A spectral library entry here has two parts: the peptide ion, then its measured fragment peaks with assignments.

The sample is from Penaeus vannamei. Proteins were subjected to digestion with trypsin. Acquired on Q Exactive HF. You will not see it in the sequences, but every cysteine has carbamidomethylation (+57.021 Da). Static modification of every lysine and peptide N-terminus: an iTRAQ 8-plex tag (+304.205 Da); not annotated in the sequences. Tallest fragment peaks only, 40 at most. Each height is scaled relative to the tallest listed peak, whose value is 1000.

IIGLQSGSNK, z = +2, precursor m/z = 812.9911
418.2936 (Intensität 1000) b1
201.1818 (Intensität 811)
219.1922 (Intensität 597)
145.0994 (Intensität 596)
253.0785 (Intensität 595)
305.2084 (Intensität 475) whole tag
203.1832 (Intensität 315)
1320.7581 (Intensität 308)
451.3146 (Intensität 302) y1
1319.6718 (Intensität 301)
205.1897 (Intensität 297)
147.1095 (Intensität 293)
143.1008 (Intensität 274)
1207.6942 (Intensität 255) y9
531.3782 (Intensität 248) b2
175.1186 (Intensität 229)
1094.5980 (Intensität 222) y8
141.0930 (Intensität 218)
163.1104 (Intensität 216)
323.2187 (Intensität 215)
221.1943 (Intensität 209)
588.4007 (Intensität 203) b3
392.2376 (Intensität 194)
110.0717 (Intensität 190)
149.1163 (Intensität 169)
390.2982 (Intensität 157) a1
143.1098 (Intensität 157)
139.0862 (Intensität 149)
1318.6707 (Intensität 147)
829.5450 (Intensität 144) b5
374.2266 (Intensität 140)
701.4831 (Intensität 129) b4
159.1039 (Intensität 129)
1133.5692 (Intensität 126)
223.2004 (Intensität 124)
136.0753 (Intensität 119)
145.1099 (Intensität 112)
709.4097 (Intensität 111) y4
1477.7699 (Intensität 110)
1132.5753 (Intensität 109)
Est. probability: 99%

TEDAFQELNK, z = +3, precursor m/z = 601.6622
409.2176 (Intensität 1000)
451.3154 (Intensität 786) y1
603.3259 (Intensität 681)
219.1924 (Intensität 613)
201.1819 (Intensität 590)
721.3651 (Intensität 571) b4
175.1191 (Intensität 539)
110.0715 (Intensität 506)
160.0877 (Intensität 470)
565.3585 (Intensität 379) y2
305.2090 (Intensität 353) whole tag
145.0993 (Intensität 344)
650.3271 (Intensität 341) b3
323.2178 (Intensität 284)
203.1834 (Intensität 282)
136.0757 (Intensität 252)
143.1013 (Intensität 239)
101.0713 (Intensität 229) Q immonium
163.1113 (Intensität 224)
309.1177 (Intensität 223)
158.0810 (Intensität 219)
221.1938 (Intensität 216)
253.0791 (Intensität 216)
163.0978 (Intensität 211)
141.0930 (Intensität 207)
678.4467 (Intensität 206) y3
313.1583 (Intensität 206)
868.4326 (Intensität 205) b5
159.0915 (Intensität 204)
159.1042 (Intensität 192)
418.2938 (Intensität 183)
147.1099 (Intensität 173)
587.6523 (Intensität 173)
102.0553 (Intensität 166) E immonium
647.4408 (Intensität 150)
157.0965 (Intensität 148)
194.1250 (Intensität 135)
484.2654 (Intensität 134)
153.1074 (Intensität 131)
156.0767 (Intensität 130)
Est. probability: 99%